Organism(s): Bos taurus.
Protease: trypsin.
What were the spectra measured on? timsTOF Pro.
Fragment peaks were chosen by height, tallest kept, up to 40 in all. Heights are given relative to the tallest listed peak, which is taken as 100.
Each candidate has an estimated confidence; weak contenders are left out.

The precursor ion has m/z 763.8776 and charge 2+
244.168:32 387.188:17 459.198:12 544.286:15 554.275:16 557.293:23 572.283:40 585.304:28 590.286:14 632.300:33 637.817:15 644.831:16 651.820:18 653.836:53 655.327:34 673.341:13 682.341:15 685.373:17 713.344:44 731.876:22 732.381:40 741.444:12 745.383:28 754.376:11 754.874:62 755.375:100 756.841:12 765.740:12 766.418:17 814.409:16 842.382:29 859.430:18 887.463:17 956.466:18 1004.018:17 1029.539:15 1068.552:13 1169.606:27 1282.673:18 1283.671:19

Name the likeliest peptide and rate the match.
YGHTLIQ(deam)PFM(ox)FR (95%); YGHTLIQ(deam)P(ox)FMFR (5%)

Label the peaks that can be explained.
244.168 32 none
387.188 17 none
459.198 12 b4
544.286 15 a5
554.275 16 b5-H2O
557.293 23 none
572.283 40 b5
585.304 28 y9²⁺
590.286 14 none
632.300 33 none
637.817 15 none
644.831 16 y10-H2O²⁺
651.820 18 none
653.836 53 y10²⁺
655.327 34 none
673.341 13 y11-H2O²⁺
682.341 15 y11²⁺
685.373 17 b6
713.344 44 y5
731.876 22 prec-CH4SO²⁺
732.381 40 none
741.444 12 none
745.383 28 none
754.376 11 none
754.874 62 prec-H2O²⁺
755.375 100 prec-H2O²⁺ M+1
756.841 12 none
765.740 12 none
766.418 17 none
814.409 16 b7
842.382 29 y6
859.430 18 none
887.463 17 none
956.466 18 none
1004.018 17 none
1029.539 15 none
1068.552 13 y8
1169.606 27 y9
1282.673 18 none
1283.671 19 none